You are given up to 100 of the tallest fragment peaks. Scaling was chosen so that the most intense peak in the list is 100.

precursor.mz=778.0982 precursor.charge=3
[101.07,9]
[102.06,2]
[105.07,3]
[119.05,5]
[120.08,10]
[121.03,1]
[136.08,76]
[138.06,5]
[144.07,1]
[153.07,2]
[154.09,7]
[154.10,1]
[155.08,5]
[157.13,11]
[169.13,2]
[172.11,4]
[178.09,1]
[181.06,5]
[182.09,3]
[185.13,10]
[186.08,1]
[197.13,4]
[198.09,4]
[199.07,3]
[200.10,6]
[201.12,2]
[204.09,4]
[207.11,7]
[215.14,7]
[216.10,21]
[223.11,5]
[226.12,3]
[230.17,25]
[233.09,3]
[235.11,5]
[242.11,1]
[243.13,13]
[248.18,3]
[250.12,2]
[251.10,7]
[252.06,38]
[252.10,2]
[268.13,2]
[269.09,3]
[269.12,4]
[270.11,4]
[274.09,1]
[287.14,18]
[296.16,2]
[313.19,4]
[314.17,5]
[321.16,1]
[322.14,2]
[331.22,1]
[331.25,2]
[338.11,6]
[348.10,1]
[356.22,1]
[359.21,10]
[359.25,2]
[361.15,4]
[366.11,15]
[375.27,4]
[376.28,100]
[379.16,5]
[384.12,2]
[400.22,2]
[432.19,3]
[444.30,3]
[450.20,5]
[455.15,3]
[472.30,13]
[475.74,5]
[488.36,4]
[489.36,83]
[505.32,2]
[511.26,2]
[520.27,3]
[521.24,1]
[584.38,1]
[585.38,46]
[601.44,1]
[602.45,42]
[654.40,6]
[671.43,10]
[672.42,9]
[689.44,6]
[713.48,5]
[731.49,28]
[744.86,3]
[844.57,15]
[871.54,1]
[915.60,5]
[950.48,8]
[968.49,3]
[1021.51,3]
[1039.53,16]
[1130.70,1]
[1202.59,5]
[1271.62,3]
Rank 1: unassigned

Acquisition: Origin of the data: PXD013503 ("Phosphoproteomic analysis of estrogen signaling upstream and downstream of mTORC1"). In terms of species, the sample is from Homo sapiens. Sample conditions: strain: MCF-7; material: cells; mixed conditions: estrogen; estrogen plus rapamycin. MS instrument: Q Exactive.